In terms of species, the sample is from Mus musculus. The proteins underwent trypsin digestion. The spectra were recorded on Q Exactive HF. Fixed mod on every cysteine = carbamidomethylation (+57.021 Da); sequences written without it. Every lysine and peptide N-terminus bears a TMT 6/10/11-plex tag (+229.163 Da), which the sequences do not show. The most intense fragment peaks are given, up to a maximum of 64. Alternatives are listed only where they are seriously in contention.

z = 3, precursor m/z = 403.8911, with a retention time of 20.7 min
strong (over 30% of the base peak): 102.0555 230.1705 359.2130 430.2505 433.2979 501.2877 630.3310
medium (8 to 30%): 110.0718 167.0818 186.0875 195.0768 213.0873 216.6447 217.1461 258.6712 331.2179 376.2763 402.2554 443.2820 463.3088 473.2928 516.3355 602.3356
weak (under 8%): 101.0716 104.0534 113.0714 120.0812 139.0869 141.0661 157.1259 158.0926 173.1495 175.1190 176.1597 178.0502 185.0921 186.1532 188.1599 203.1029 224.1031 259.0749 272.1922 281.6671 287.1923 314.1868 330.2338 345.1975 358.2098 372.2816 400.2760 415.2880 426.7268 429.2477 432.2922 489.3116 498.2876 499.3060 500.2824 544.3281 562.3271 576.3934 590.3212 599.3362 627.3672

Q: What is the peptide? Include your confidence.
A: EAAEM[+15.9949]GK
Probability: 0.99
Not ruled out: none close

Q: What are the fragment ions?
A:
m/z 430.2505: b2
m/z 433.2979: y2
m/z 501.2877: b3
m/z 230.1705: whole tag
m/z 359.2130: b1
m/z 630.3310: b4
m/z 102.0555: E immonium
m/z 376.2763: y1
m/z 402.2554: a2
m/z 473.2928: a3
m/z 602.3356: a4
m/z 516.3355: y3-CH4SO
m/z 331.2179: a1
m/z 415.2880: y2-H2O
m/z 562.3271: y3-H2O
m/z 104.0534: M immonium

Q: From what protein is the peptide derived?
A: Elongation factor 1-alpha 1 (Eef1a1, P10126), residues 45 to 51; it is shared, with other genes numbering 1.